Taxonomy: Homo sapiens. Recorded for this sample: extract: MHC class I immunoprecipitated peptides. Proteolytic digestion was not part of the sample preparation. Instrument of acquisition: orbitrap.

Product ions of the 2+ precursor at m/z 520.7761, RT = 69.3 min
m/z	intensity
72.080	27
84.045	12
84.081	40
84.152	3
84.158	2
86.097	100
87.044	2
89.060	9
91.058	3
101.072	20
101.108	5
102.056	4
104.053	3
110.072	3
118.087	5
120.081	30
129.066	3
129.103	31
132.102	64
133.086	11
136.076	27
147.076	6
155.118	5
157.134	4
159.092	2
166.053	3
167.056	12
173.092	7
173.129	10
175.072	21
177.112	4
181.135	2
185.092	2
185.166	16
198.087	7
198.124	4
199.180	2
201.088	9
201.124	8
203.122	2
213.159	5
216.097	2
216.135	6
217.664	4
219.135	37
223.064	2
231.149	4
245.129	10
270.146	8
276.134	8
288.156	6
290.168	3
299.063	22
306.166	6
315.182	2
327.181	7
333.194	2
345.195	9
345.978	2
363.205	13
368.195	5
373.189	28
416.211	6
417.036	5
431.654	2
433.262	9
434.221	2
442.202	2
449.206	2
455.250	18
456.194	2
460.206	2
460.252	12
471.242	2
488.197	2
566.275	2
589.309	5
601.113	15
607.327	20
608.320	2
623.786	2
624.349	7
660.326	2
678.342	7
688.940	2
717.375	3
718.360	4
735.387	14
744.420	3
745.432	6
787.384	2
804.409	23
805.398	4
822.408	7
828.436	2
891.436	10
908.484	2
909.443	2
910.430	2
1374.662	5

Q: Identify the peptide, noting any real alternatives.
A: KSFPFQSSL
Confidence in the match: 0.99

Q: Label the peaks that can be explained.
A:
86.10  L/I immonium
132.10  y1
84.08  K-NH3 immonium
219.14  y2
120.08  F immonium
373.19  int PFQ
804.41  b7-H2O
175.07  int SS
607.33  b5
101.07  Q immonium
735.39  b6
363.21  b3
84.05  Q-NH3 immonium
460.25  b4
891.44  b8-H2O
245.13  int FP
345.20  b3-H2O
201.12  y2-H2O
276.13  int FQ
822.41  b7
198.09  int QS-H2O
678.34  y6
288.16  y3-H2O
306.17  y3
147.08  int SS-CO
216.14  b2
416.21  y4-H2O
589.31  b5-H2O
368.20  b6^2+
101.11  a1
718.36  b6-NH3
198.12  b2-H2O
805.40  b7-NH3
717.38  b6-H2O
216.10  int QS
909.44  b8
660.33  y6-H2O
434.22  y4

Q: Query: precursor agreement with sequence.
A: m/z calculated: 520.7742. Resulting error: +3.6 ppm.

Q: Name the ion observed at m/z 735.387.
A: What appears at m/z 735.387 is b6, namely the first 6 residues (KSFPFQ), charge 1+.